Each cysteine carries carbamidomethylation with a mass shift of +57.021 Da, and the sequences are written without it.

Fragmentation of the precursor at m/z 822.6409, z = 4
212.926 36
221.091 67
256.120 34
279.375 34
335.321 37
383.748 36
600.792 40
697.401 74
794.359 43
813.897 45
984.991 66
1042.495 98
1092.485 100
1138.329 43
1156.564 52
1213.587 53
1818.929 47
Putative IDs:
  YGAGDVHYLDLDGDGVISRGAGTADDHGDLKK [tentative, 60%]
  another sequence or form [tentative, 40%]
Measured neutral mass: 3286.534 Da
What each peak is:
697.40,y6+
1156.56,y11+
984.99,y20++
1042.50,y21++
221.09,b2+

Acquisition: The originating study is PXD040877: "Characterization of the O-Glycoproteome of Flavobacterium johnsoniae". The biological source of the sample is Flavobacterium johnsoniae UW101. Recorded for this sample: strain: UW101; extract: SDS-PAGE gel bands, trypsin digest. Proteolytic enzyme: trypsin. Acquisition was done on Orbitrap Fusion Lumos.